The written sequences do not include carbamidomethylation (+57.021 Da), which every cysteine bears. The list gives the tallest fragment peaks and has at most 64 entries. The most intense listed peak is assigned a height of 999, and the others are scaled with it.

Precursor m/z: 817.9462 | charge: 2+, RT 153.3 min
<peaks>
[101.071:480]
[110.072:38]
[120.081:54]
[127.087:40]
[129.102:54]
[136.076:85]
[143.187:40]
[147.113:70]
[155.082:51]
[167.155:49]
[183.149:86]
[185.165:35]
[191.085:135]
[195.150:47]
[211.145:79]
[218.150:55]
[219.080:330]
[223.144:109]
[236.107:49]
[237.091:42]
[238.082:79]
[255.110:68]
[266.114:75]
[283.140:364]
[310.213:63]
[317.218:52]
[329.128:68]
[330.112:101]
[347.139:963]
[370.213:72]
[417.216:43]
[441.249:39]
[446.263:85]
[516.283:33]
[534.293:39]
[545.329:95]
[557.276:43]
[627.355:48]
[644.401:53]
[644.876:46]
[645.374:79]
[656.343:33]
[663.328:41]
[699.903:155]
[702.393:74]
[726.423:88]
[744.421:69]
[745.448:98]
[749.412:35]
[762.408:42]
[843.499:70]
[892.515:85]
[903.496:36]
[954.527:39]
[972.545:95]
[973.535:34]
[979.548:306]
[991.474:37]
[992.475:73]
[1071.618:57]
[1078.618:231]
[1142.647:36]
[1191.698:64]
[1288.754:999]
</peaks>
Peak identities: {"147.113": "y1", "218.150": "y2", "317.218": "y3", "446.263": "y4", "545.329": "y5", "644.401": "y6", "745.448": "y7", "892.515": "y8", "979.548": "y9", "1078.618": "y10", "1191.698": "y11", "1288.754": "y12", "644.876": "y12++", "744.421": "y14++", "219.080": "b2", "347.139": "b3", "557.276": "b5", "656.343": "b6", "129.102": "y1-H2O", "699.903": "y13-H2O++", "155.082": "b2-CH4SO", "283.140": "b3-CH4SO", "329.128": "b3-H2O", "330.112": "b3-NH3", "191.085": "a2", "183.149": "internal-PI-CO", "211.145": "internal-PI", "310.213": "internal-PIV", "101.071": "immonium Q", "120.081": "immonium F"}
Ranked matches:
1. M(ox)AQPIVSFTVVEVAK (very high)
Modified residues: oxidation on M1
Bond coverage: 14 of 14
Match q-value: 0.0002
Neutral mass: 1633.878 Da
Order not fixed by the main ion series: none

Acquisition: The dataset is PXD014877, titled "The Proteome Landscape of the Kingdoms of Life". The sample: organism: Gallus gallus; fraction: high-pH fraction 7. The proteins underwent trypsin digestion. The peptide ions were fragmented by HCD; the mass spectrometer was Q Exactive.